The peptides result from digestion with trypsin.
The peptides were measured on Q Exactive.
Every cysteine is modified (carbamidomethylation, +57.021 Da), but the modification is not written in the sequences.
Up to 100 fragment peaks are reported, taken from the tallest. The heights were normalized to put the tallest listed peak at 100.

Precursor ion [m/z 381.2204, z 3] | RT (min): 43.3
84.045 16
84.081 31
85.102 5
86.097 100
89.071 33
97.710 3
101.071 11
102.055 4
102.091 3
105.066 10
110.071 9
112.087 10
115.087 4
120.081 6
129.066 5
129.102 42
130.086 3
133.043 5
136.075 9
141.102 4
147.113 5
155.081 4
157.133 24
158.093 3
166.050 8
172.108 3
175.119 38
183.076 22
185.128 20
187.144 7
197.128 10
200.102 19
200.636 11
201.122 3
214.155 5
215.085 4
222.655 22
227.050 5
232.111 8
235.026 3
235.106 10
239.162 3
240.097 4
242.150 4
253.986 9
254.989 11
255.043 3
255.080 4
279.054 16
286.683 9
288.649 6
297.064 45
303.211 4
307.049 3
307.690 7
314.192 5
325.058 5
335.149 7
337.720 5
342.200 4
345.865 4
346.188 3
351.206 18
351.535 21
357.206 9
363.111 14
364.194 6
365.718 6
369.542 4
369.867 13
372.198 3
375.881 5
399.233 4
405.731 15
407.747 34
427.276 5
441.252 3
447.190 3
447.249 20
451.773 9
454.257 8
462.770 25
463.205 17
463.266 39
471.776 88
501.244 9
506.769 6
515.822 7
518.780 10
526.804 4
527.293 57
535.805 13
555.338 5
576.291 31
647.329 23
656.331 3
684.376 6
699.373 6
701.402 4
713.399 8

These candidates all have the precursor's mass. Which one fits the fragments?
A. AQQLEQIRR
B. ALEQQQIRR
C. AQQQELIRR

AQQLEQIRR, option A. How many b and y ions does each candidate match? 9 for A, 5 for B and 6 for C.

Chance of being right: 0.99
Explained peaks:
imm E-H2O	84.045
imm L/I	86.097
imm Q	101.071
imm E	102.055
imm R-NH3	112.087
y1-NH3	158.093
a2	172.108
y1	175.119
b2-NH3	183.076
b2	200.102
int. QL-CO	214.155
y3^2	222.655
int. QL	242.150
y4^2	286.683
y2-NH3	314.192
y5-H2O^2	342.200
y5^2	351.206
y6-NH3^2	399.233
y6^2	407.747
y3-NH3	427.276
y7-H2O^2	462.770
y7-NH3^2	463.266
y7^2	471.776
y8-H2O^2	526.804
y8-NH3^2	527.293
y8^2	535.805
y4-NH3	555.338
y5-NH3	684.376
y5	701.402